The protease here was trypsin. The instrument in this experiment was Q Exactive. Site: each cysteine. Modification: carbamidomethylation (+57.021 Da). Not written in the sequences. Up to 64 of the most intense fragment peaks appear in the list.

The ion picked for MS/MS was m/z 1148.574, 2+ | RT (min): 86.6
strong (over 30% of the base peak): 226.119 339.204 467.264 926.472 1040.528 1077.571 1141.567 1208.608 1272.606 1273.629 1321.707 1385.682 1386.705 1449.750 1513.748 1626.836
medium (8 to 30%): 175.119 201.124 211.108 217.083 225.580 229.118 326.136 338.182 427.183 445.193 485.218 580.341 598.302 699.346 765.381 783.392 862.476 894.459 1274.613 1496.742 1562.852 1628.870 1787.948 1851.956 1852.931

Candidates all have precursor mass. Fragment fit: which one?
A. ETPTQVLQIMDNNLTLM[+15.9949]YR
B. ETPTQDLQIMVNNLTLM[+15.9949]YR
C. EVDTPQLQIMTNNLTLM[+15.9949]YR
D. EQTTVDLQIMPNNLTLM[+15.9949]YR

C
Totals of matched b and y ions: 7 for A, 7 for B, 16 for C and 7 for D.

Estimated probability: 99%
Matched peaks: 175.119: y1+ | 201.124: a2+ | 211.108: b2-H2O+ | 217.083: internal DT | 226.119: internal PQ | 229.118: b2+ | 326.136: b3-H2O+ | 338.182: y2+ | 339.204: internal PQL | 427.183: b4-H2O+ | 445.193: b4+ | 467.264: internal PQLQ | 485.218: y3+ | 580.341: internal PQLQI | 598.302: y4+ | 699.346: y5+ | 765.381: b7-H2O+ | 783.392: b7+ | 862.476: y7-CH4SO+ | 926.472: y7+ | 1040.528: y8+ | 1077.571: y9-CH4SO+ | 1141.567: y9+ | 1208.608: y10-CH4SO+ | 1272.606: y10+ | 1385.682: y11+ | 1449.750: y12-CH4SO+ | 1513.748: y12+ | 1626.836: y13+ | 1787.948: y15-CH4SO+ | 1851.956: y15+